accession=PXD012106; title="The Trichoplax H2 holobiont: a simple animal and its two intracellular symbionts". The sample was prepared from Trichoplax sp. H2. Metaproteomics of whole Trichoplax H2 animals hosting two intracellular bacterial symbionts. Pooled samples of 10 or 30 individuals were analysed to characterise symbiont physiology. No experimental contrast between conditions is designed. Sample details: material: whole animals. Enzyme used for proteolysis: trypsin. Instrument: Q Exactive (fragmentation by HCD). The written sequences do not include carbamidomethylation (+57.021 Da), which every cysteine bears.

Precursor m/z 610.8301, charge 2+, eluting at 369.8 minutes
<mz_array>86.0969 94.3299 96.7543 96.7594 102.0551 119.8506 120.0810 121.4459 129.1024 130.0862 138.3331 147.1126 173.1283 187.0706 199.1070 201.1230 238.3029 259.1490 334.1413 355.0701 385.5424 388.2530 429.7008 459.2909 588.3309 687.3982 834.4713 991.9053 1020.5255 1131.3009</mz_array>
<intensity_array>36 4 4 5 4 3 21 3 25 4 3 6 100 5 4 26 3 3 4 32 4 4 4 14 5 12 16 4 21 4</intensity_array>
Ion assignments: 86.0969 -> immonium L/I; 102.0551 -> immonium E; 120.0810 -> immonium F; 129.1024 -> y1-H2O+; 130.0862 -> y1-NH3+; 147.1126 -> y1+; 173.1283 -> a2+; 187.0706 -> int. GE; 201.1230 -> b2+; 388.2530 -> y3+; 459.2909 -> y4+; 588.3309 -> y5+; 687.3982 -> y6+; 834.4713 -> y7+; 1020.5255 -> y9+
Best match: SLGEFVEAQLK
Est. probability: 99%
Mods: none | Calculated mass: 1219.6449 Da | Precursor error: +0.6 ppm | Intensity explained: 78% | Bond coverage: 7 of 10 | Protein: Uncharacterized protein (TRIADDRAFT_37214, B3RPD7) | Residues: 229-239 | Observed mass: 1219.646 Da